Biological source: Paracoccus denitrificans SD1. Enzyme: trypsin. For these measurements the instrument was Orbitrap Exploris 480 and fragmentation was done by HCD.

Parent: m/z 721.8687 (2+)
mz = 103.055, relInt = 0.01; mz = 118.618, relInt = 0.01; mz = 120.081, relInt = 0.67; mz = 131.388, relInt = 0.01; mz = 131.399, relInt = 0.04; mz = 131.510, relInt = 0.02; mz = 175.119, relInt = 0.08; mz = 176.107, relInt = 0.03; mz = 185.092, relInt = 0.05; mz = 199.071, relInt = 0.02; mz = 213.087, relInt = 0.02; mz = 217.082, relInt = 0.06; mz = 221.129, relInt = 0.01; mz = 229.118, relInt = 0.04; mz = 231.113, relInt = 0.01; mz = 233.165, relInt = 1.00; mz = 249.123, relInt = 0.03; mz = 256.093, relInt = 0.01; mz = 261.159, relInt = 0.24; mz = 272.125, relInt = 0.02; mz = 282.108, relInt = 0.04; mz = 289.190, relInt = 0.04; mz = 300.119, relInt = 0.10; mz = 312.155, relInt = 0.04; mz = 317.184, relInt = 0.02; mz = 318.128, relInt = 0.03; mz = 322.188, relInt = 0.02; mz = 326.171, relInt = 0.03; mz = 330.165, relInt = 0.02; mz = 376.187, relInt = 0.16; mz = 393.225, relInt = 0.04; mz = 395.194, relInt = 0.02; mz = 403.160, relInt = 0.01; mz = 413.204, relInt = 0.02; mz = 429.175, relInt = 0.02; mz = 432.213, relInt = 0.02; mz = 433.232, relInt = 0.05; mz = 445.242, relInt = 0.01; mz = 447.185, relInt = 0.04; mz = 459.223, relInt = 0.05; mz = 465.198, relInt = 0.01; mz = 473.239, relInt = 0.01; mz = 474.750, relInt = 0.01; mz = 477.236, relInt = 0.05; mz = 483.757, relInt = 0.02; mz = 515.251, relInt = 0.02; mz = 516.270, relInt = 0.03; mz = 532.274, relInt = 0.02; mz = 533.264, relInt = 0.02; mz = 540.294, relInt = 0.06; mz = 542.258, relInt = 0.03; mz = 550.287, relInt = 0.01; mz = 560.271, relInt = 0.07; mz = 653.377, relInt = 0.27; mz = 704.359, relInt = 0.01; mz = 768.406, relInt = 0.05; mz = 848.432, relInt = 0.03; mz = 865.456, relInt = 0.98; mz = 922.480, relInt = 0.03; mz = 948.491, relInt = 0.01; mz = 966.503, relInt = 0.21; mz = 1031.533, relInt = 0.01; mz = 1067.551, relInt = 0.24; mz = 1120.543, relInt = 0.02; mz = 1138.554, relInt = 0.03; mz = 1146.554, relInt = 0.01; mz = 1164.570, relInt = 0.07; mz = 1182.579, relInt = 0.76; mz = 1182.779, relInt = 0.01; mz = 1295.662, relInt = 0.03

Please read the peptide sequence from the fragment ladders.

Taking the precursor at m/z 721.8687 with its charge of 2+, we get a neutral mass of 1441.723 Da.

y series, read from the C-terminus, beginning at water plus a proton (19.018):
y1 175.119: +156.101 = R
y2 322.188: +147.069 = F
y3 393.225: +71.037 = A
y4 540.294: +147.069 = F
y5 653.377: +113.083 = L/I
y6 768.406: +115.029 = D
y7 865.456: +97.050 = P
y8 966.503: +101.047 = T
y9 1067.551: +101.048 = T
y10 1182.579: +115.028 = D
y11 1295.662: +113.083 = L/I
MH+ - last y ion: 147.07 = F

Start at 1.007 (a proton) and follow the b series from the N-terminus:
b2 261.159: +260.152 = a gap (could be F + L/I, in either order)
b3 376.187: +115.028 = D
b4 477.236: +101.049 = T

The matching sequence is FIDTTPDLFAFR, which has a calculated mass of 1441.724 Da. Telling L from I takes more than these masses.

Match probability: 0.99
Fragment assignments: y1+ at 175.119, y2+ at 322.188, y3+ at 393.225, y4+ at 540.294, y5+ at 653.377, y6+ at 768.406, y7+ at 865.456, y7++ at 433.232, y8+ at 966.503, y8++ at 483.757, y9+ at 1067.551, y10+ at 1182.579, y11+ at 1295.662, b2+ at 261.159, b3+ at 376.187, b4+ at 477.236, y7-NH3+ at 848.432, y8-H2O+ at 948.491, y8-H2O++ at 474.750, y10-H2O+ at 1164.570, b4-H2O+ at 459.223, b5-H2O+ at 560.271, a2+ at 233.165, int(PD-CO) at 185.092, int(DT-H2O) at 199.071, int(PD) at 213.087, int(DT) at 217.082, int(ID) at 229.118, int(DTT-H2O) at 300.119, int(IDT-H2O) at 312.155, int(DTT) at 318.128, int(PDL) at 326.171, int(IDT) at 330.165, int(PDLF) at 473.239, Imm-F at 120.081